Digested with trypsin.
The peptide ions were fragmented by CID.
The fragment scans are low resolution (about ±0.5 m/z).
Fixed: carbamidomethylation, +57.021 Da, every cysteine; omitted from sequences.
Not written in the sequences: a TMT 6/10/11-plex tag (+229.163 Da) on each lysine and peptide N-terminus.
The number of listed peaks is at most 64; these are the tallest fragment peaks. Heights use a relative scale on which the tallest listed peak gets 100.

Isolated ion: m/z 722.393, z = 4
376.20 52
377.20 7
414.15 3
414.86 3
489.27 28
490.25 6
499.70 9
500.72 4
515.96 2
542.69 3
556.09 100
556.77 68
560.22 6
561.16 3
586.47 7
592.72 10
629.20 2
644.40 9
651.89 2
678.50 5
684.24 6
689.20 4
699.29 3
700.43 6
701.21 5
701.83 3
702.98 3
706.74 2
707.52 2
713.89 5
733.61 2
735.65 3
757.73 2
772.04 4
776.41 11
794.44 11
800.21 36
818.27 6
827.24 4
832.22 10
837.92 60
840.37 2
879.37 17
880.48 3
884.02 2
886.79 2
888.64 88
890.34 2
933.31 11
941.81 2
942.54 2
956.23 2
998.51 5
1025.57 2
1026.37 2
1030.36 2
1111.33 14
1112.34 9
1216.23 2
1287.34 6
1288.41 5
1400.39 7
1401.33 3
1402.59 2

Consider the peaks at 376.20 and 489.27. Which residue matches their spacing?
A difference of 113.07 is observed; it matches leucine or isoleucine (L/I), residue mass 113.08.

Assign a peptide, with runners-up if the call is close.
VQELQGNLPFDPESVSVEEALK - 98%

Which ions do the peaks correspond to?
376.20 = y1 | 377.20 = y1 M+1 | 489.27 = y2 | 490.25 = y2 M+1 | 499.70 = b7^2 | 560.22 = y3 | 561.16 = y3 M+1 | 689.20 = y4 | 699.29 = b4 | 818.27 = y5 | 827.24 = b5 | 879.37 = y14-18^2 | 888.64 = y14^2 | 933.31 = b15-18^2 or b15-17^2 | 998.51 = b7 | 1030.36 = y17^2 | 1111.33 = b8 | 1112.34 = b8 M+1

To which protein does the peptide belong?
Elongator complex protein 1 (Elp1, Q7TT37), residues 859 to 880.

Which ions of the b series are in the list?
b4, b5, b7 and b8.